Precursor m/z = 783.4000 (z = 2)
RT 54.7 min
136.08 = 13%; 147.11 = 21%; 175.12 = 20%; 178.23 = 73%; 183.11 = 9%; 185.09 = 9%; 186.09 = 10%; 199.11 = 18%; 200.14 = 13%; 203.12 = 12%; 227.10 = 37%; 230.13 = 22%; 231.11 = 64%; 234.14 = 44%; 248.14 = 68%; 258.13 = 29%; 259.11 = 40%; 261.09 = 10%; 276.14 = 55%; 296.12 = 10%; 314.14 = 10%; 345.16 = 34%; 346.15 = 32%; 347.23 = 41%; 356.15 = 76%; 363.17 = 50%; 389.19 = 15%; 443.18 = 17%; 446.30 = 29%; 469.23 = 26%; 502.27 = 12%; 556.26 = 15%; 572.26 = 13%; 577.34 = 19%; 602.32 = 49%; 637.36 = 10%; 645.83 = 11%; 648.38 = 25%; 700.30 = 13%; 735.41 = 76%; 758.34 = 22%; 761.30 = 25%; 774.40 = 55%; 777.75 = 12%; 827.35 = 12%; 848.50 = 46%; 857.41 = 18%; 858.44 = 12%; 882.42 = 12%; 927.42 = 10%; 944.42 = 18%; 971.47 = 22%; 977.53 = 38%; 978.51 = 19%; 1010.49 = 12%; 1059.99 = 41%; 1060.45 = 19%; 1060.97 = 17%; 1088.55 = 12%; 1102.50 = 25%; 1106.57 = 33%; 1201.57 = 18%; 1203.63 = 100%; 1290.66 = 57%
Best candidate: QFSPEEISAMVLSK - firm, 99%
PTMs: none; Molecular formula: C69H112N16O23S; Error: +3.0 ppm; Intensity explained: 66%; Bonds covered: 12 of 13; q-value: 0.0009; Precursor neutral mass: 1564.785 Da; Stretches of unproven order: Q1-F2
What each peak is:
136.08 = 13% "unknown"; 147.11 = 21% "y1"; 175.12 = 20% "unknown"; 178.23 = 73% "unknown"; 183.11 = 9% "unknown"; 185.09 = 9% "int SP"; 186.09 = 10% "unknown"; 199.11 = 18% "int PE-CO"; 200.14 = 13% "unknown"; 203.12 = 12% "unknown"; 227.10 = 37% "int PE"; 230.13 = 22% "unknown"; 231.11 = 64% "unknown"; 234.14 = 44% "y2"; 248.14 = 68% "a2"; 258.13 = 29% "b2-H2O"; 259.11 = 40% "b2-NH3"; 261.09 = 10% "unknown"; 276.14 = 55% "b2"; 296.12 = 10% "unknown"; 314.14 = 10% "unknown"; 345.16 = 34% "b3-H2O"; 346.15 = 32% "b3-NH3"; 347.23 = 41% "y3"; 356.15 = 76% "int PEE"; 363.17 = 50% "b3"; 389.19 = 15% "unknown"; 443.18 = 17% "unknown"; 446.30 = 29% "y4"; 469.23 = 26% "int PEEI"; 502.27 = 12% "unknown"; 556.26 = 15% "unknown"; 572.26 = 13% "unknown"; 577.34 = 19% "y5"; 602.32 = 49% "y11(2+)"; 637.36 = 10% "unknown"; 645.83 = 11% "y12(2+)"; 648.38 = 25% "y6"; 700.30 = 13% "b6-H2O"; 735.41 = 76% "y7"; 758.34 = 22% "unknown"; 761.30 = 25% "unknown"; 774.40 = 55% "p-H2O(2+)"; 777.75 = 12% "unknown"; 827.35 = 12% "unknown"; 848.50 = 46% "y8"; 857.41 = 18% "unknown"; 858.44 = 12% "unknown"; 882.42 = 12% "unknown"; 927.42 = 10% "unknown"; 944.42 = 18% "unknown"; 971.47 = 22% "unknown"; 977.53 = 38% "y9"; 978.51 = 19% "unknown"; 1010.49 = 12% "unknown"; 1059.99 = 41% "unknown"; 1060.45 = 19% "unknown"; 1060.97 = 17% "unknown"; 1088.55 = 12% "y10-H2O"; 1102.50 = 25% "b10-H2O"; 1106.57 = 33% "y10"; 1201.57 = 18% "b11-H2O"; 1203.63 = 100% "y11"; 1290.66 = 57% "y12"

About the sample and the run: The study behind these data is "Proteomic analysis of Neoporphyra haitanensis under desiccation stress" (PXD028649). The sample analysed here came from Pyropia haitanensis. The study asks how the intertidal red alga Neoporphyra haitanensis responds at the protein level to desiccation and rehydration cycling. Thalli were air-dried to set relative water contents and then rehydrated. These runs compare fully hydrated thalli with thalli dried to 5% relative water content, using label-free proteomics. The proteins had been digested by trypsin. MS2 spectra: HCD, acquired on Orbitrap Fusion Lumos.